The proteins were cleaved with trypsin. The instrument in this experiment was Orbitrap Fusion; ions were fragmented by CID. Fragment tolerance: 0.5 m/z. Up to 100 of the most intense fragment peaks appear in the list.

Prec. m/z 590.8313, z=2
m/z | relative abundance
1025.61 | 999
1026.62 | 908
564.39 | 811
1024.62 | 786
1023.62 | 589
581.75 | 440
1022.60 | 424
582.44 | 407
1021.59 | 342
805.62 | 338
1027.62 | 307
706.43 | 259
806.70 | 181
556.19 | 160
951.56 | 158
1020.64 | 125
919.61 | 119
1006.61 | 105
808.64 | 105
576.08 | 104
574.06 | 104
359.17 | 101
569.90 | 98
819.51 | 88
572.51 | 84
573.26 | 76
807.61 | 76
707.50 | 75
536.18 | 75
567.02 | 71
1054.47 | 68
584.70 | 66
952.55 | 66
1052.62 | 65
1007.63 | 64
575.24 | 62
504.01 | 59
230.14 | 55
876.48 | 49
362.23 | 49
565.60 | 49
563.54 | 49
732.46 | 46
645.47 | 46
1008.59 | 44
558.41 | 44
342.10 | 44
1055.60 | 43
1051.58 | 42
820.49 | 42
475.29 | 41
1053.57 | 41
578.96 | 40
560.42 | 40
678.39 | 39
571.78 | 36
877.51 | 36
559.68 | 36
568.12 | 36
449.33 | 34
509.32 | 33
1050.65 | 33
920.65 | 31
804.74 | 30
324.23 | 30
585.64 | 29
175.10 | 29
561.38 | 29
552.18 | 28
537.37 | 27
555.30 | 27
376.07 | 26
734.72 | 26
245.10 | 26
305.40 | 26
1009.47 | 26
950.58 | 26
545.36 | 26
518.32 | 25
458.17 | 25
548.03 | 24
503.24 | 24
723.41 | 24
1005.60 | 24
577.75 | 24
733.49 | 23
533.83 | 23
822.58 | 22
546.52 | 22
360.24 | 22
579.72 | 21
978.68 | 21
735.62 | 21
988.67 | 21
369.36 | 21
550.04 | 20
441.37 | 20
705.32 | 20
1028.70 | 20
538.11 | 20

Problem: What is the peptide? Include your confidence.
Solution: [TMTpro]-GSSGLVNSR
Reliability: very strong, 99%

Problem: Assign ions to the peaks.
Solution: precursor-H2O++ 581.75, b6 805.62, b5 706.43, b6 isotope 806.70, b7 919.61, b8 1006.61, y3-NH3 359.17, y8 819.51, b5 isotope 707.50, b8 isotope 1007.63, b1 362.23, y7 732.46, y6 645.47, y8 isotope 820.49, y4 475.29, b2 449.33, b7 isotope 920.65, y1 175.10, b3-H2O 518.32, y7 isotope 733.49, y3-NH3 isotope 360.24, b8-H2O 988.67

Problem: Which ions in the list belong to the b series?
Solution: b1, b2, b5, b6, b7 and b8.

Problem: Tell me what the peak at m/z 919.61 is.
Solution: Peak at m/z 919.61, assigned b7: the first 7 residues (GSSGLVN), charge 1+.